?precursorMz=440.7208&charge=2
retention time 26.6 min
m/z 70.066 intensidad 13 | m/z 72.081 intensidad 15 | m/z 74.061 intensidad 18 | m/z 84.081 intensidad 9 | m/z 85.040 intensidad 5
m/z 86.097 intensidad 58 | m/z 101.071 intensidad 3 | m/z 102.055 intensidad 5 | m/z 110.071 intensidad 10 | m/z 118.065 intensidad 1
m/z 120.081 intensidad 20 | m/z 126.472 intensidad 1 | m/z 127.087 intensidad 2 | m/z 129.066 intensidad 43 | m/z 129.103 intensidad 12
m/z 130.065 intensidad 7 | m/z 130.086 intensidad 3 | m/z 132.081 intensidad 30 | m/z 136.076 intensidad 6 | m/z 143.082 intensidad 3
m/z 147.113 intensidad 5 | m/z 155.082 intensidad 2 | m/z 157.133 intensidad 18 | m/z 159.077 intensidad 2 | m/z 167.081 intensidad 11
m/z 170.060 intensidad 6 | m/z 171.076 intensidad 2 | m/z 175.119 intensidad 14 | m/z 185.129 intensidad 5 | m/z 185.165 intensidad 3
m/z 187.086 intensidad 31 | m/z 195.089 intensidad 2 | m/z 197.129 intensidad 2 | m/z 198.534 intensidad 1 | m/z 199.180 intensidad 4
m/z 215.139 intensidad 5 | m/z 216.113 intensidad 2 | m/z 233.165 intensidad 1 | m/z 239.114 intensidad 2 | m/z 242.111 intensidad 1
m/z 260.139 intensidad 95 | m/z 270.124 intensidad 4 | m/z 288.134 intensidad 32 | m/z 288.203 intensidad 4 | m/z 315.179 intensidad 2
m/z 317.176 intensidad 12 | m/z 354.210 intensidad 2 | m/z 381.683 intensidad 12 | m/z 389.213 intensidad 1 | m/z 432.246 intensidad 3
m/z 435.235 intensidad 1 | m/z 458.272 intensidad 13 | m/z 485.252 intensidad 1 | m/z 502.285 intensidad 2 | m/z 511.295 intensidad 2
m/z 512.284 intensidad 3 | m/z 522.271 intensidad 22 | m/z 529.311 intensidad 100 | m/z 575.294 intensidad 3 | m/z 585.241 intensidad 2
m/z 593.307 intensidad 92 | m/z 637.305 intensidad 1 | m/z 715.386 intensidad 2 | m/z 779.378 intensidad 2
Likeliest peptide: TWASM[Oxidation]LR
Estimated probability: 0.99
Mods: oxidation on M5
Elemental formula: C38H61N11O11S
Calculated monoisotopic mass: 879.4273 Da
Precursor error: -0.3 ppm
Explained intensity: 59%
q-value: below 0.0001
Source protein: RNA polymerase II degradation factor 1 (SMACR_00817, A0A8S9A1L1)
Ions assigned: y(1) at 175.119; y(2) at 288.203; y(3) at 435.235; y(4) at 522.271; y(5) at 593.307; b(2) at 288.134; y(4)-CH4SO at 458.272; y(5)-CH4SO at 529.311; y(5)-H2O at 575.294; y(6)-CH4SO at 715.386; y(6)-NH3++ at 381.683; b(2)-H2O at 270.124; a(1) at 74.061; a(2) at 260.139; internal AS at 159.077; imm. L/I at 86.097

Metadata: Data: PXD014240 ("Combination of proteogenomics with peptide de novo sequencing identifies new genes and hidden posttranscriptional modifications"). The sample under study is from Sordaria macrospora. Sample conditions: strain: R19027 (wild type); genotype: wild type; genome: PRJNA391581; material: mycelium; time: 7 days; medium: BMM liquid medium; method: trypsin digestion, pH 8. Protease used: trypsin.